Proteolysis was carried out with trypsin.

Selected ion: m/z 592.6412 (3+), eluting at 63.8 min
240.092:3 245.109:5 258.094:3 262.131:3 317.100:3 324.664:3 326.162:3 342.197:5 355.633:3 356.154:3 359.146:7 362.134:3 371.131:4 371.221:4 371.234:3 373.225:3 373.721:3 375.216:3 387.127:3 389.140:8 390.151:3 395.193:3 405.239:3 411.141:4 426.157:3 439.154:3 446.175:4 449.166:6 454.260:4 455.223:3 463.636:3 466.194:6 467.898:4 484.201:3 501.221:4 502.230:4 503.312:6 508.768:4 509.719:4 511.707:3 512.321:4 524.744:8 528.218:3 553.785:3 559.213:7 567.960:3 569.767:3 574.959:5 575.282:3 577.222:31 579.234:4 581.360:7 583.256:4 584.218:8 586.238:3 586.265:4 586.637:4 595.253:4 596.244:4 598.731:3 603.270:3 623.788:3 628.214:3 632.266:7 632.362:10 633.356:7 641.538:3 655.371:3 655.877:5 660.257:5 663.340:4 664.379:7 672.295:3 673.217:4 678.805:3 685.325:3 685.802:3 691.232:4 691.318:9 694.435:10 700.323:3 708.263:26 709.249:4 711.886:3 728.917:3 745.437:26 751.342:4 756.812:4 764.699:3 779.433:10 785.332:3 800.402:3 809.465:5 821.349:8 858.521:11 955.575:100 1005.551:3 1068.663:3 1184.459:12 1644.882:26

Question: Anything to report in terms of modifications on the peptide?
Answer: No.

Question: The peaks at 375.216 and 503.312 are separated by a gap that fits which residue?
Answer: The distance between the peaks is 128.096, which fits the residue mass of lysine (K), 128.095.

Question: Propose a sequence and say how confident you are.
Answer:
#1 MSTEQMLPIIEKLDK (99%)

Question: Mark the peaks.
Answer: 375.216 y3, 503.312 y4, 632.362 y5, 745.437 y6, 373.225 y6²⁺, 858.521 y7, 955.575 y8, 1068.663 y9, 664.379 y11²⁺, 728.917 y12²⁺, 779.433 y13²⁺, 1644.882 y14, 449.166 b4, 577.222 b5, 708.263 b6, 821.349 b7, 245.109 y2-NH3, 655.371 y11-H2O²⁺, 655.877 y11-NH3²⁺, 559.213 b5-H2O, 691.232 b6-NH3, 586.637 parent-H2O³⁺, 502.230 internal EQML, 581.360 internal PIIEK

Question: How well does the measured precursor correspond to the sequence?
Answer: A theoretical m/z of 592.6476 puts the error at -10.8 ppm.

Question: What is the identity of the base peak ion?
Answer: The peak at m/z 955.575 is assigned to y8, which represents the last 8 residues (PIIEKLDK), charge 1+.

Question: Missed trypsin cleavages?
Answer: 1 missed: after K12.

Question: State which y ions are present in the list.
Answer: y3, y4, y5, y6, y7, y8, y9, y11, y12, y13 and y14.